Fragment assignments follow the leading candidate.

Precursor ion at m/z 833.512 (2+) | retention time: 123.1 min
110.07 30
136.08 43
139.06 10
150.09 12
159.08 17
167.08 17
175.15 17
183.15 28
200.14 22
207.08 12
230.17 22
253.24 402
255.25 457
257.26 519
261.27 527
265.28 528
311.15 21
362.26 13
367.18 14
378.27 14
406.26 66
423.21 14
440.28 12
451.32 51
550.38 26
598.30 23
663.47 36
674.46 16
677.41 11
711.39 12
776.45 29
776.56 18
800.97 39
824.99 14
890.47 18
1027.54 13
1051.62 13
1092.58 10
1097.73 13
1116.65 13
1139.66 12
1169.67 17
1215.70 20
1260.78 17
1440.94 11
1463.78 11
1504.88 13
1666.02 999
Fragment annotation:
| m/z | ion |
|---|---|
| 378.27 | a1 |
| 406.26 | b1 |
| 451.32 | y1 |
| 550.38 | y2 |
| 663.47 | y3 |
| 776.56 | y4 |
| 824.99 | parent-NH3^2+ |
| 890.47 | b5 |
| 1116.65 | b7 |
| 1215.70 | b8 |
| 1260.78 | y8 |
| 1666.02 | parent |
Assignment: (tmtpro)-TPLC(cam)NILVK(tmtpro) (confidence 0.90)
PTMs: a TMTpro tag on the N-terminus, carbamidomethylation on C4 and a TMTpro tag on K9 | Monoisotopic mass: 1665.0144 Da | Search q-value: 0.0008 | Neutral mass: 1665.009 Da | Order not shown by the fragments: P2-N5

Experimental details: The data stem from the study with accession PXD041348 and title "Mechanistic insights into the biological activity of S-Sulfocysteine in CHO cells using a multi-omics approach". Biological source: Cricetulus griseus. The sample: run type: fraction series; strain: CHO-K1 GS; material: cells; extract: tryptic peptides, high pH reversed-phase fraction; fraction: fraction 4. Digestion was done with trypsin. Tandem mass spectra were obtained on timsTOF Pro.